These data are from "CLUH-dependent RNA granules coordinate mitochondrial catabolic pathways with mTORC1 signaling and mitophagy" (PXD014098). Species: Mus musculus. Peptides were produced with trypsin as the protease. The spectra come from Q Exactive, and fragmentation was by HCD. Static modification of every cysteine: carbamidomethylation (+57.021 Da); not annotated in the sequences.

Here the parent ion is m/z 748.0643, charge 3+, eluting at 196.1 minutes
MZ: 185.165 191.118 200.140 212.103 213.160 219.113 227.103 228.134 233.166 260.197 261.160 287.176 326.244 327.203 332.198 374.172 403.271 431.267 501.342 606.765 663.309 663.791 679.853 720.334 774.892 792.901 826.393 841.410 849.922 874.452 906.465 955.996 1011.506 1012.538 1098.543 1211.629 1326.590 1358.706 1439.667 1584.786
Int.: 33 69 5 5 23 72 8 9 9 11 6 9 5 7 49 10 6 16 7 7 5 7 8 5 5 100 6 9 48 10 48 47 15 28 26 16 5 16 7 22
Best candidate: AFIVLNPEFLSHDQ[Deamidated]EQLIK
ID confidence: high, 85%
Also possible: AFIVLNPEFLSHDQEQ[Deamidated]LIK - very low, 5%
The site of the modification is ambiguous.
Precursor mass error: +1.3 ppm; Explained intensity: 93%; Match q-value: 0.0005; Protein's organism: Mus musculus; Precursor neutral mass: 2241.171 Da; Order not shown by the fragments: A1-F2, P7-E8, D13-E15, Q16-L17, I18-K19
Peak identities for the leading candidate: y13(2+) = 792.901, b2 = 219.113, a2 = 191.118, b3 = 332.198, y14(2+) = 849.922, y15(2+) = 906.465, y16(2+) = 955.996, internal IV-28 = 185.165, y17(2+) = 1012.538, y9 = 1098.543, internal IV = 213.160, y13 = 1584.786, b4 = 431.267, y11 = 1358.706, y10 = 1211.629, y8 = 1011.506, y2 = 260.197, internal PEF = 374.172, y7 = 874.452, y14-17(2+) = 841.410, internal LN = 228.134, internal FI-28 = 233.166, y11(2+) = 679.853, internal PE = 227.103, internal VLN = 327.203, y4 = 501.342, internal FI = 261.160, a4 = 403.271, internal LN-28 = 200.140, internal IVL = 326.244, internal NP = 212.103